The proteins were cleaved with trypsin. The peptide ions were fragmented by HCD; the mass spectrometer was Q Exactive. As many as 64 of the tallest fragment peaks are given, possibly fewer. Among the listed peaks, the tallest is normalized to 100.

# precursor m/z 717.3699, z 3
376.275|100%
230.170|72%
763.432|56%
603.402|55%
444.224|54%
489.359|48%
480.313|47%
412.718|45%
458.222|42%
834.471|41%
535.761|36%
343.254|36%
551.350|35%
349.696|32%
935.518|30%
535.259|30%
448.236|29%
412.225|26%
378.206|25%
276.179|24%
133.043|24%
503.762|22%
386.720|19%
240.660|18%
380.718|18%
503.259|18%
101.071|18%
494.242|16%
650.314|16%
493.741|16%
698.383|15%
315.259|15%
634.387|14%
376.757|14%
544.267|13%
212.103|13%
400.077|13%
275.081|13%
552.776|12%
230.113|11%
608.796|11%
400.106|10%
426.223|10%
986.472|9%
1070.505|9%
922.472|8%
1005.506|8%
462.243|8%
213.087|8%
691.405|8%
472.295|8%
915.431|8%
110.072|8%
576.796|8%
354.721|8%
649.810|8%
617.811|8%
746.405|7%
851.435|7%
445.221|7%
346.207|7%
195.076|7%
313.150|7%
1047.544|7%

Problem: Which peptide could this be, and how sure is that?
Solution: (tmt)-IHAM(ox)GC(cam)ATQTAC(cam)NLK(tmt) (0.99)

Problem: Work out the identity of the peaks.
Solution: 101.071 is imm(Q) | 110.072 is imm(H) | 133.043 is imm(C(cam)) | 212.103 is int TQ-H2O | 230.113 is int TQ | 230.170 is tag ion | 240.660 is b2++ | 275.081 is int C(cam)N | 276.179 is b3++ | 315.259 is a1 | 343.254 is b1 | 349.696 is b4++ | 376.275 is y1 | 378.206 is b5++ | 458.222 is b6++ | 480.313 is b2 | 489.359 is y2 | 493.741 is b7++ | 494.242 is b7++ iso1 | 535.259 is b8-H2O++ | 535.761 is b8-H2O++ iso1 | 544.267 is b8++ | 551.350 is b3 | 603.402 is y3 | 634.387 is b4-CH4SO | 649.810 is b10-H2O++ | 691.405 is b5-CH4SO | 698.383 is b4 | 746.405 is y4-NH3 | 763.432 is y4 | 834.471 is y5 | 851.435 is b6-CH4SO | 915.431 is b6 | 922.472 is b7-CH4SO | 935.518 is y6 | 986.472 is b7

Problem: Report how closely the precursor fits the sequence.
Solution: Theory gives m/z 717.3689; the error is then +1.4 ppm.

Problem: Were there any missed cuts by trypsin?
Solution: None were missed.

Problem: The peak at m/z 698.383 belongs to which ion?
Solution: m/z 698.383 corresponds to b4, i.e. the first 4 residues (IHAM), charge 1+.

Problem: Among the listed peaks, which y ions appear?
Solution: y1, y2, y3, y4, y5 and y6.